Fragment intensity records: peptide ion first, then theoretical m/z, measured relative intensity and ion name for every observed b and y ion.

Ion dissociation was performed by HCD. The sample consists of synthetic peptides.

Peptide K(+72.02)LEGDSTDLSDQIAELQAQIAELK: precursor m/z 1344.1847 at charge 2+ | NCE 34
147.113=263 = y(1)
260.197=471 = y(2)
314.207=786 = b(2)
389.239=210 = y(3)
443.250=849 = b(3)
460.277=944 = y(4)
500.271=112 = b(4)
573.361=469 = y(5)
615.298=333 = b(5)
701.419=347 = y(6)
702.330=86 = b(6)
772.456=840 = y(7)
773.368=53 = b(14)^2
803.378=81 = b(7)
900.515=610 = y(8)
918.405=304 = b(8)
1013.599=525 = y(9)
1031.489=135 = b(9)
1142.642=482 = y(10)
1213.679=1000 = y(11)
1233.548=139 = b(11)
1326.763=308 = y(12)
1361.607=118 = b(12)
1454.821=145 = y(13)
1474.691=86 = b(13)
1569.848=196 = y(14)
1656.880=350 = y(15)
1884.991=58 = y(17)
1986.039=67 = y(18)

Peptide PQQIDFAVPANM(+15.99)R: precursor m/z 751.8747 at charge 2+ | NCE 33
175.119=100 = y(1)
226.119=973 = b(2)
354.177=1000 = b(3)
467.261=205 = b(4)
507.234=19 = y(4)
575.290=22 = y(10)^2
582.288=197 = b(5)
604.287=852 = y(5)
703.348=173 = y(12)^2
703.356=173 = y(6)
729.357=37 = b(6)
774.393=225 = y(7)
800.394=61 = b(7)
899.462=53 = b(8)
921.461=265 = y(8)
1036.488=437 = y(9)
1149.572=222 = y(10)
1277.631=228 = y(11)

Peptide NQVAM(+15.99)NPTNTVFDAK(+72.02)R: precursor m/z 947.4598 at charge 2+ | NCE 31
175.119=889 = y(1)
243.109=1000 = b(2)
342.177=544 = b(3)
375.235=77 = y(2)
413.214=476 = b(4)
446.272=256 = y(3)
560.250=121 = b(5)
561.299=314 = y(4)
562.291=96 = y(9)^2
610.817=30 = y(10)^2
708.367=196 = y(5)
807.436=151 = y(6)
890.438=17 = y(15)^2
908.484=124 = y(7)
1123.574=116 = y(9)
1186.552=8 = b(11)
1220.627=341 = y(10)
1334.670=297 = y(11)
1552.742=7 = y(13)

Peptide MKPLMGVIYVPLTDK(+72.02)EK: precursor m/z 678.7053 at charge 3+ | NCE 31
147.113=134 = y(1)
260.143=68 = b(2)
346.677=4 = y(5)^2
379.209=12 = b(7)^2
435.751=14 = b(8)^2
451.745=406 = y(7)^2
470.280=107 = b(4)
476.271=141 = y(3)
501.279=91 = y(8)^2
517.282=21 = b(9)^2
591.298=150 = y(4)
601.320=63 = b(5)
615.343=8 = b(11)^2
658.341=15 = b(6)
692.346=257 = y(5)
757.410=179 = b(7)
782.918=23 = y(13)^2
805.430=179 = y(6)
870.494=290 = b(8)
902.483=1000 = y(7)
1001.551=45 = y(8)
1033.557=129 = b(9)
1132.626=37 = b(10)
1164.615=44 = y(9)
1376.767=9 = y(11)

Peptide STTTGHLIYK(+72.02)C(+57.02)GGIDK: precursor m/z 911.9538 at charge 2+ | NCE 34
147.113=588 = y(1)
189.087=145 = b(2)
262.140=1000 = y(2)
375.224=203 = y(3)
432.245=260 = y(4)
489.267=707 = y(5)
585.263=679 = b(6)
698.347=710 = b(7)
811.431=437 = b(8)
974.494=208 = b(9)
1174.610=149 = b(10)
1735.868=98 = y(15)

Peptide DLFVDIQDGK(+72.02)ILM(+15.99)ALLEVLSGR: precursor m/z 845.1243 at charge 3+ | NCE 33
175.119=516 = y(1)
229.118=114 = b(2)
232.140=76 = y(2)
703.366=134 = b(6)
937.503=121 = b(16)^2
946.452=93 = b(8)
1203.589=1000 = b(10)
1316.673=458 = b(11)
1429.757=176 = b(12)

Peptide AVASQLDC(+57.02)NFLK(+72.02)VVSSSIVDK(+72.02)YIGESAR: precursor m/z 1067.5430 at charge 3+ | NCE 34
171.113=175 = b(2)
175.119=427 = y(1)
242.150=127 = b(3)
246.156=85 = y(2)
329.182=298 = b(4)
333.188=388 = y(3)
398.203=70 = y(7)^2
457.241=151 = b(5)
462.231=215 = y(4)
519.252=886 = y(5)
570.325=128 = b(6)
632.336=416 = y(6)
685.352=66 = b(7)
759.885=125 = b(13)^2
795.400=429 = y(7)
995.516=594 = y(8)
1046.043=43 = b(19)^2
1106.494=54 = b(10)
1110.543=679 = y(9)
1209.611=1000 = y(10)
1322.695=352 = y(11)
1409.727=213 = y(12)
1436.724=102 = y(24)^2
1496.759=334 = y(13)
1518.762=225 = b(13)
1583.791=446 = y(14)
1682.859=201 = y(15)
1781.928=74 = y(16)

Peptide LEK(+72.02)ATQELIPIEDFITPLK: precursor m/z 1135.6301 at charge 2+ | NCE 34
147.113=114 = y(1)
243.134=129 = b(2)
260.197=75 = y(2)
357.250=410 = y(3)
443.250=514 = b(3)
458.297=405 = y(4)
514.287=136 = b(4)
571.381=51 = y(5)
615.335=32 = b(5)
718.450=140 = y(6)
743.393=64 = b(6)
833.477=88 = y(7)
872.436=123 = b(7)
962.519=84 = y(8)
985.520=51 = b(8)
1172.656=1000 = y(10)
1285.740=216 = y(11)
1398.824=131 = y(12)
1527.867=78 = y(13)
1756.973=36 = y(15)
1828.010=35 = y(16)

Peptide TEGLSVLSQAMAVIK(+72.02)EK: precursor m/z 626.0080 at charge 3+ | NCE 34
147.113=265 = y(1)
231.098=393 = b(2)
276.155=147 = y(2)
288.119=251 = b(3)
295.181=48 = y(4)^2
401.203=107 = b(4)
476.271=767 = y(3)
587.304=277 = b(6)
589.356=858 = y(4)
688.424=685 = y(5)
700.388=125 = b(7)
759.461=1000 = y(6)
890.502=656 = y(7)
915.478=62 = b(9)
961.539=553 = y(8)
986.515=148 = b(10)
1176.629=124 = y(10)
1289.713=59 = y(11)

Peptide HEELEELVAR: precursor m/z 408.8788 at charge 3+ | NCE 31
175.119=1000 = y(1)
229.658=149 = y(4)^2
246.156=239 = y(2)
267.109=181 = b(2)
294.179=76 = y(5)^2
345.224=761 = y(3)
396.151=195 = b(3)
458.309=322 = y(4)
509.235=287 = b(4)
587.351=239 = y(5)
638.278=214 = b(5)
716.394=22 = y(6)
767.321=270 = b(6)
880.405=11 = b(7)

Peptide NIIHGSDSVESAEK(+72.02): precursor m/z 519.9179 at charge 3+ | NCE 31
110.071=1000 = y(1)^2
210.110=130 = y(3)^2
228.134=334 = b(2)
268.153=26 = b(5)^2
341.218=33 = b(3)
348.177=209 = y(2)
367.682=74 = y(6)^2
369.182=26 = b(7)^2
412.698=40 = b(8)^2
419.214=228 = y(3)
468.711=35 = y(8)^2
478.277=141 = b(4)
506.246=871 = y(4)
512.227=39 = y(9)^2
535.299=48 = b(5)
609.268=299 = y(11)^2
622.331=49 = b(6)
635.288=823 = y(5)
665.810=206 = y(12)^2
737.358=161 = b(7)
821.389=10 = y(7)
824.390=523 = b(8)
923.458=29 = b(9)
1023.448=43 = y(9)
1080.469=277 = y(10)

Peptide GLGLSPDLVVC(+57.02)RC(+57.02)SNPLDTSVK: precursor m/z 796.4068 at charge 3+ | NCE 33
147.113=835 = y(1)
171.113=163 = b(2)
228.134=1000 = b(3)
341.218=514 = b(4)
428.250=187 = b(5)
549.288=294 = y(5)
662.372=189 = y(6)
852.483=228 = b(9)

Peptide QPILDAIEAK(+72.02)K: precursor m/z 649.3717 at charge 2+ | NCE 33
147.113=280 = y(1)
226.119=38 = b(2)
339.203=79 = b(3)
347.229=473 = y(2)
418.266=427 = y(3)
547.309=413 = y(4)
585.342=36 = y(10)^2
660.393=297 = y(5)
731.430=591 = y(6)
846.457=1000 = y(7)
951.515=186 = b(9)
959.541=453 = y(8)
1072.625=341 = y(9)
1151.631=48 = b(10)
1169.678=24 = y(10)